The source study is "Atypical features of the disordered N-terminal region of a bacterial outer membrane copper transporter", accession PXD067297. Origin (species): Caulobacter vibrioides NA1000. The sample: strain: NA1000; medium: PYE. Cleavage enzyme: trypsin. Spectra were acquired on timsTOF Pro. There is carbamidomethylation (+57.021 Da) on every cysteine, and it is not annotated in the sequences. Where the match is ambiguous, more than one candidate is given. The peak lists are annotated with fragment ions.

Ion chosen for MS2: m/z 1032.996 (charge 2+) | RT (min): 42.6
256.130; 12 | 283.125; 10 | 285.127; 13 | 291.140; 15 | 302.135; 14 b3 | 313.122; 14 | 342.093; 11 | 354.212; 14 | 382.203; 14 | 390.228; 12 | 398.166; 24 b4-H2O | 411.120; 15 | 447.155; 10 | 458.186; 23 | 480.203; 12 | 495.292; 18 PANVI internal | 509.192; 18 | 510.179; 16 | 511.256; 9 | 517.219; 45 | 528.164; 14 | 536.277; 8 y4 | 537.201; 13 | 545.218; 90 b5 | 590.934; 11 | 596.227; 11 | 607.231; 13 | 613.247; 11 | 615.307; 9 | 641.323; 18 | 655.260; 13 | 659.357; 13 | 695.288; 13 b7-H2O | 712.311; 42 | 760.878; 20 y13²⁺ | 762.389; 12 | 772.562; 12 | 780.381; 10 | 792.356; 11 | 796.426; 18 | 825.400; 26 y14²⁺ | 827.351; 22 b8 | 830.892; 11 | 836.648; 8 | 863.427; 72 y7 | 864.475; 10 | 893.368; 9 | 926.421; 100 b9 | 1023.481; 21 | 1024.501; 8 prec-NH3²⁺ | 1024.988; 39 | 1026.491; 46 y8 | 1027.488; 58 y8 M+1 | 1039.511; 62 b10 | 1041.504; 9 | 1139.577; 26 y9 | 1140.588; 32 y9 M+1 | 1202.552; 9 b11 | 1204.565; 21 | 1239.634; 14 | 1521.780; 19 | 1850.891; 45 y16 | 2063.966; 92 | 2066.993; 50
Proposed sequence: DVSNEPANVIYPETFVDR 0.99
Calculated mass: 2063.9800 Da | Explained intensity: 47% | Cleavages seen: 9 of 17 | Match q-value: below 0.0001 | Protein match: Probable cytosol aminopeptidase (pepA, A0A0H3C759) | Observed mass: 2063.977 Da